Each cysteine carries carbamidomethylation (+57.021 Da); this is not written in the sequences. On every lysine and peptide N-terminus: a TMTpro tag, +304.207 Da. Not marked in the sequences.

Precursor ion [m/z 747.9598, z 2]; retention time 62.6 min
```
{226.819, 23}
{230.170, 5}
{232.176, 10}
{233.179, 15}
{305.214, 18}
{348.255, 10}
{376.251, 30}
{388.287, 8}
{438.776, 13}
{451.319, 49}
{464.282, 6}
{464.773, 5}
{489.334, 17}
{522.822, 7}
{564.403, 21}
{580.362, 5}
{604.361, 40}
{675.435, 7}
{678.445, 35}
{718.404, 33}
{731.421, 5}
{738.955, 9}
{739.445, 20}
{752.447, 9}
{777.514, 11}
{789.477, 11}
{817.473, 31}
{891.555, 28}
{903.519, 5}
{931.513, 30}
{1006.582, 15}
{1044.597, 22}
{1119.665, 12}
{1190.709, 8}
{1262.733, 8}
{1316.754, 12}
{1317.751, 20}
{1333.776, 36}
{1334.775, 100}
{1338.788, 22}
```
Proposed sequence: ALDNVNLK (confidence 0.50) / ALDNVNIK (confidence 0.50)
These differ only by I and L, which have the same mass.
Peak assignments, assuming the first: y1 451.32, y2 564.40, y3 678.45, y4 777.51, y5 891.56, y6 1006.58, y7 1119.67, b1 376.25, b2 489.33, b3 604.36, b4 718.40, b5 817.47, b6 931.51, b7 1044.60, a1 348.26, a5 789.48, a6 903.52, parent-H2O^2 738.96, parent-NH3^2 739.45, intact tag 305.21

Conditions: Protease used: trypsin. Recorded on Orbitrap Fusion Lumos.